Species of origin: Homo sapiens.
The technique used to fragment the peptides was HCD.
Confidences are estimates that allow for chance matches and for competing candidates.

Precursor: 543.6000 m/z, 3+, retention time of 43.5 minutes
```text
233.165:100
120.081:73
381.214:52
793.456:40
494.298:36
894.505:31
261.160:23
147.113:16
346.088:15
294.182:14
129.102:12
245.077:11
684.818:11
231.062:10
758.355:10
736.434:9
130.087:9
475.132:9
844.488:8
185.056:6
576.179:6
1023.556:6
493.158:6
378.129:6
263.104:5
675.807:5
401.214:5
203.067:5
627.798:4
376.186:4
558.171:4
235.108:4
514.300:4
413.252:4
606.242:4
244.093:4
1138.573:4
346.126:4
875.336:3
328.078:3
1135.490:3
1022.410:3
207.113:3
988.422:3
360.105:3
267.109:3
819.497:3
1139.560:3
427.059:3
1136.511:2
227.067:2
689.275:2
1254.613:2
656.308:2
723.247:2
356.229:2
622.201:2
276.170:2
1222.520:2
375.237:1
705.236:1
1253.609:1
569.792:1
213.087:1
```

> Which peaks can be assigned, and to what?
imm. F (120.081) | int. DD-CO (203.067) | int. SF-CO (207.113) | int. DE-H2O (227.067) | int. DD (231.062) | a2 (233.165) | int. SF (235.108) | int. DE (245.077) | b2 (261.160) | int. FD (263.104) | int. FK (276.170) | int. DDD (346.088) | int. DET (346.126) | int. DDE (360.105) | b3 (376.186) | int. FDD (378.129) | int. DDDE (475.132) | int. FDDD (493.158) | y10^2 (569.792) | b5 (606.242) | b12-H2O^2 (675.807) | b12^2 (684.818) | y6 (736.434) | y13^2 (758.355) | y7 (793.456) | b8-H2O (875.336) | y8 (894.505) | y9 (1023.556) | y10 (1138.573) | y11 (1253.609) | y11+i (1254.613)

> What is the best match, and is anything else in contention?
LFDDDETGKISFKN 0.99

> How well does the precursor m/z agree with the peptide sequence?
Theory gives m/z 543.5983; the error is then +3.2 ppm.